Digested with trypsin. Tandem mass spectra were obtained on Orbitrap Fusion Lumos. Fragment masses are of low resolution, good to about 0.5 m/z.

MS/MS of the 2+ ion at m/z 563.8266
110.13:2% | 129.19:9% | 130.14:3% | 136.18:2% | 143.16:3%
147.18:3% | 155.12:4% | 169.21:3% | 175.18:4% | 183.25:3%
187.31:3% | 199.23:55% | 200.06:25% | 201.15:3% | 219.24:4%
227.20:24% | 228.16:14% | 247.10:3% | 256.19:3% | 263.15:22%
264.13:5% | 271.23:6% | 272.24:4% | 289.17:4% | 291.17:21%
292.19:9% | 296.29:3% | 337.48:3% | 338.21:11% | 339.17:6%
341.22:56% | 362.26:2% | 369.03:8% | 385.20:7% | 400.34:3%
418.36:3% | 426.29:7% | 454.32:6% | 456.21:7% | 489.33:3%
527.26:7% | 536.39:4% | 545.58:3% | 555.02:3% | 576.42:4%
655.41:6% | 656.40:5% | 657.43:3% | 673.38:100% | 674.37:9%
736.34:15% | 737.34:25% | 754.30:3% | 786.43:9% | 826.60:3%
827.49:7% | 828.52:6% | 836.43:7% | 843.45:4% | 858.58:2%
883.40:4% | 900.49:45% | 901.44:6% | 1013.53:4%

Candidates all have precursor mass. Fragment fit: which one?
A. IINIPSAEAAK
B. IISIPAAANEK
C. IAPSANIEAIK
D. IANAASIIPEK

The answer is A.

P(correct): 99%
Identified fragments: y7 at 673.38 | b3 at 341.22 | a2 at 199.23 | y9 at 900.49 | b2 at 227.20 | y8 at 786.43 | y1-H2O at 129.19 | y7 isotope at 674.37 | a4 at 426.29 | y3-H2O at 271.23 | b4 at 454.32 | y9 isotope at 901.44 | y7-H2O at 655.41 | y6 at 576.42 | y3 at 289.17 | y10 at 1013.53 | y5 at 489.33 | y4 at 418.36 | y1 at 147.18